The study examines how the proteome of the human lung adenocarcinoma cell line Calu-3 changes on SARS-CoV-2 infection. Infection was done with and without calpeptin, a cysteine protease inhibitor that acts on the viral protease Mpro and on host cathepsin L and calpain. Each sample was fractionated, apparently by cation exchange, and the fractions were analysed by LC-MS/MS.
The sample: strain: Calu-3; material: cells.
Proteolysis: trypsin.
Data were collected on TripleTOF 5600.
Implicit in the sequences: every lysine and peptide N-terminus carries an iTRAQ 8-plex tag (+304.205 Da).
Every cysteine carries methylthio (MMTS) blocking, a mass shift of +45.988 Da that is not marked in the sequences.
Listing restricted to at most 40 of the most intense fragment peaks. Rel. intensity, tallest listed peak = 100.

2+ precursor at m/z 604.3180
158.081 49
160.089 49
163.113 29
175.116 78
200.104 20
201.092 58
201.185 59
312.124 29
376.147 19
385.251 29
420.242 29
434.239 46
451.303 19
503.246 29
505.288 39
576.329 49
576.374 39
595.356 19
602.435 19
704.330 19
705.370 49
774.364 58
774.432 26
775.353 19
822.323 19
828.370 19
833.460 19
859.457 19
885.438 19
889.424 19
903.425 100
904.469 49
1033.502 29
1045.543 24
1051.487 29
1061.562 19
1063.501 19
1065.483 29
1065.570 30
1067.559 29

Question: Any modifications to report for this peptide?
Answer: None.

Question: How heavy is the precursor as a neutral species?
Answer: The value is 1206.621 Da, the product of (m/z − 1.00728) and 2.

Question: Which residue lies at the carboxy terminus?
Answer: Arginine, written R.

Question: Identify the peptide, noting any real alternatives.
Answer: EAAEQAER
Probability: 0.98

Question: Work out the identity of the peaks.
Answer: {"175.116": "y1", "503.246": "y4", "505.288": "b2", "576.329": "b3", "705.370": "b4", "774.364": "y7", "904.469": "b6", "1033.502": "b7"}

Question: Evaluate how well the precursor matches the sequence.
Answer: Referenced to the computed m/z of 604.3146, the error is +5.6 ppm.

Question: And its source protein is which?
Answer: SWI/SNF-related matrix-associated actin-dependent regulator of chromatin subfamily E member 1 (SMARCE1, Q969G3), residues 306 to 313.